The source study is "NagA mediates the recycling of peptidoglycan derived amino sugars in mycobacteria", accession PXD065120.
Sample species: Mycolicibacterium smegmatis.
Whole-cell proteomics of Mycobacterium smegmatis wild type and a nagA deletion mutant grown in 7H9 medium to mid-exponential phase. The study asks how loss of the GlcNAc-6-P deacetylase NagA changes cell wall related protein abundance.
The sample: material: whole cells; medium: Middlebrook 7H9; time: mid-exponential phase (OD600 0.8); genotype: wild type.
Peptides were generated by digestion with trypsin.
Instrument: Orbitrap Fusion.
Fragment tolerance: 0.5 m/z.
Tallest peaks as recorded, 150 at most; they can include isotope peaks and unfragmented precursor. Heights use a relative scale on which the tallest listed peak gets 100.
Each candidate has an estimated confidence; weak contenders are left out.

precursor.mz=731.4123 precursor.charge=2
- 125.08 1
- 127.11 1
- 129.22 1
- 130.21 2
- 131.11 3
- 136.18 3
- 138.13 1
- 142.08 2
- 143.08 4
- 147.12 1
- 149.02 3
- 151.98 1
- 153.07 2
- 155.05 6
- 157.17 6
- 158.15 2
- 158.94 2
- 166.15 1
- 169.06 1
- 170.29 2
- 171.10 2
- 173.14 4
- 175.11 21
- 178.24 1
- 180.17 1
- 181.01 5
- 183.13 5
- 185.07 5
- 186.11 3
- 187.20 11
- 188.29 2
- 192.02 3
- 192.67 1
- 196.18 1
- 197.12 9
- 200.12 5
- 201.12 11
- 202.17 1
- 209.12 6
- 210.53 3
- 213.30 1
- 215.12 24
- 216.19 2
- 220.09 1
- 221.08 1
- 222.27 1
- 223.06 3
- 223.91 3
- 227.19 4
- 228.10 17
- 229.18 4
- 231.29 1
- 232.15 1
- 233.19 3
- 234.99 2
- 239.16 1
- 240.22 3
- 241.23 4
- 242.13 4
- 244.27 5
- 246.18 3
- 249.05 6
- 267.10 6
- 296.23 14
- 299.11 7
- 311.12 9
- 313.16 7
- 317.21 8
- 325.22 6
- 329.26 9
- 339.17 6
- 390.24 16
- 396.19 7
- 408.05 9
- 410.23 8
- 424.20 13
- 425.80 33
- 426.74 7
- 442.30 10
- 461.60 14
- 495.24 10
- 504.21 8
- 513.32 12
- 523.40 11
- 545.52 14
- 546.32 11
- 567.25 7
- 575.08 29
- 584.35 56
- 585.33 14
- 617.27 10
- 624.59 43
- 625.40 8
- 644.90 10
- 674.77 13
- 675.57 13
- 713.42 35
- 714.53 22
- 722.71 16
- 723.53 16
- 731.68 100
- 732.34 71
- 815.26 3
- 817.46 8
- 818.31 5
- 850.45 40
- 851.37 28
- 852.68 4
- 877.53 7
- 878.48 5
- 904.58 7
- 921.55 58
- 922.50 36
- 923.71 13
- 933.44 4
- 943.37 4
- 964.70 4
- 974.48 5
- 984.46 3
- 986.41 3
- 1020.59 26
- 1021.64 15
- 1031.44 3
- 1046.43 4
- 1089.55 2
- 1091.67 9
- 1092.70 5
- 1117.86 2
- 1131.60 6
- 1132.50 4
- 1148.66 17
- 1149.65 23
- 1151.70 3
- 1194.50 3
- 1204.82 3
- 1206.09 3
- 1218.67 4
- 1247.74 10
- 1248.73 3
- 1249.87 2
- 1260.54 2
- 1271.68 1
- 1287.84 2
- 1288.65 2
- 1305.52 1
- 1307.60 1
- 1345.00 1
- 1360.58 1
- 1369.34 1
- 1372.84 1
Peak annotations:
mz,ion
175.11,y1 +R
246.18,y2 +A
317.21,y3 +A
584.35,y6 +GPI
713.42,y7 +E
850.45,y8 +H
425.80,y8²⁺
921.55,y9 +A
1020.59,y10 +V
1091.67,y11 +A
1148.66,y12 +G
575.08,y12²⁺
1247.74,y13 +V
624.59,y13²⁺
215.12,b2 +LT
442.30,b5 +VGA
1287.84,b14
157.17,y1-H2O
228.10,y2-H2O
299.11,y3-H2O
1131.60,y12-NH3
197.12,b2-H2O
296.23,b3-H2O
424.20,b5-H2O
523.40,b6-H2O
187.20,a2
513.32,a6
722.71,precursor-H2O²⁺
585.33,y6 M+1
851.37,y8 M+1
922.50,y9 M+1
1021.64,y10 M+1
1092.70,y11 M+1
1132.50,y12-NH3 M+1
1248.73,y13 M+1
1288.65,b14 M+1
Likeliest peptide: LTVGAVAHEGPIAAR (confidence 99%)
Modifications: none | Elemental formula: C64H108N20O19 | Calculated monoisotopic mass: 1460.8100 Da | Bonds covered: 11 of 14 | Protein: Dihydroorotase (pyrC, I7GAC5) | Organism: Mycolicibacterium smegmatis | Neutral mass: 1460.810 Da | Order not shown by the fragments: L1-T2, G10-I12